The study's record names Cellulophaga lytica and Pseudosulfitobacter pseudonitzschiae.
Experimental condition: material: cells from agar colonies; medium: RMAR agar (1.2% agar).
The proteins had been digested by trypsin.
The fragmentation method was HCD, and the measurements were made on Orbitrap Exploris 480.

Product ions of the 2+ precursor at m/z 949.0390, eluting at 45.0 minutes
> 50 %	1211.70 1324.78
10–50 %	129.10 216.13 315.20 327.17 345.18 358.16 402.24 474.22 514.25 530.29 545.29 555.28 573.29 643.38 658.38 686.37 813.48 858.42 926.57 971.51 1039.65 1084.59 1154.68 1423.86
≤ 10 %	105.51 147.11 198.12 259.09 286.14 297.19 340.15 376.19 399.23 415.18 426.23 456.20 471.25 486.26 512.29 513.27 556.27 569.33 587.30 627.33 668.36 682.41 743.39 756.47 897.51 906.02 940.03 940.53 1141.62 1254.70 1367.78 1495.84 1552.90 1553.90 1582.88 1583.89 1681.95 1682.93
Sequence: SKEEVIGDIIGLLQSPAK (near certain, 99%)
Modified residues: none
Chemical formula: C84H145N21O28
Monoisotopic mass: 1896.0568 Da
Precursor error: +3.5 ppm
Explained intensity: 92%
Backbone bonds with an ion: 15 of 17
From protein: Large ribosomal subunit protein uL10 (rplJ, F0RA32)
Neutral mass: 1896.063 Da
Ion assignments: 129.10 = y1-H2O | 147.11 = y1 | 198.12 = b2-H2O | 216.13 = b2 | 259.09 = int(EE) | 286.14 = int(IGD) | 297.19 = y3-H2O | 315.20 = y3 | 327.17 = b3-H2O | 340.15 = int(EEV-H2O) | 345.18 = b3 | 358.16 = int(EEV) | 399.23 = int(EVIG) | 402.24 = y4 | 426.23 = int(LQSP) | 456.20 = b4-H2O | 471.25 = int(EEVI) | 474.22 = b4 | 486.26 = b9²⁺ | 513.27 = y5-NH3 | 530.29 = y5 | 545.29 = a5 | 555.28 = b5-H2O | 569.33 = y11-NH3²⁺ | 573.29 = b5 | 643.38 = y6 | 658.38 = a6 | 668.36 = b6-H2O | 686.37 = b6 | 743.39 = b7 | 813.48 = y8 | 858.42 = b8 | 926.57 = y9 | 940.03 = parent-H2O²⁺ | 940.53 = parent-NH3²⁺ | 971.51 = b9 | 1039.65 = y10 | 1084.59 = b10 | 1141.62 = b11 | 1154.68 = y11 | 1211.70 = y12 | 1254.70 = b12 | 1324.78 = y13 | 1367.78 = b13 | 1423.86 = y14 | 1495.84 = b14 | 1552.90 = y15 | 1553.90 = y15+i | 1582.88 = b15 | 1583.89 = b15+i | 1681.95 = y16